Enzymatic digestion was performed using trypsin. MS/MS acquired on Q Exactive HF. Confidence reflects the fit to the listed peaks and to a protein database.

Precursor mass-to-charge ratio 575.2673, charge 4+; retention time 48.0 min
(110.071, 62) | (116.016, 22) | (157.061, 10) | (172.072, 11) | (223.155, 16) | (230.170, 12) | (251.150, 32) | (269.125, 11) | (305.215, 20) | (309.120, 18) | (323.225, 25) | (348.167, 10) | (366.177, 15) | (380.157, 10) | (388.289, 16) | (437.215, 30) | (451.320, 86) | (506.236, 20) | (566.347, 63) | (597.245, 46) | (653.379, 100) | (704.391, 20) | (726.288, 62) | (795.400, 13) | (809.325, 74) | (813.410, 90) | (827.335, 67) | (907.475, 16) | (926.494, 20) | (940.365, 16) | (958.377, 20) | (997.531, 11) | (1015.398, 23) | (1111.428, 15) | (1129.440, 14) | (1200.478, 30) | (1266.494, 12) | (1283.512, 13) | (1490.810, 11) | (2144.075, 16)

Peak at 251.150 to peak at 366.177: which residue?
Subtraction gives 115.027, which matches the residue mass of aspartate (D) (115.027).

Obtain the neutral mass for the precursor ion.
2297.040 Da, obtained as 4 × (m/z − 1.00728).

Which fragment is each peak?
Imm-H (110.071); internal GN (172.072); a2 (223.155); b2 (251.150); tag ion (305.215); b3-H2O (348.167); b3 (366.177); b4 (437.215); y1 (451.320); y2 (566.347); b5 (597.245); y3 (653.379); b6 (726.288); y4-H2O (795.400); b7-H2O (809.325); y4 (813.410); b7 (827.335); y5 (926.494); b8-H2O (940.365); b8 (958.377); y6 (997.531); b9 (1015.398); b10-H2O (1111.428); b10 (1129.440); b11 (1200.478); b12-H2O (1283.512)

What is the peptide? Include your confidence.
HLDAC[Carbamidomethyl]ETMGNATAIC[Carbamidomethyl]SDK[TMTpro]
Certainty: high

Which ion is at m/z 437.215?
m/z 437.215 is due to b4, that is, the first 4 residues (HLDA), charge 1+.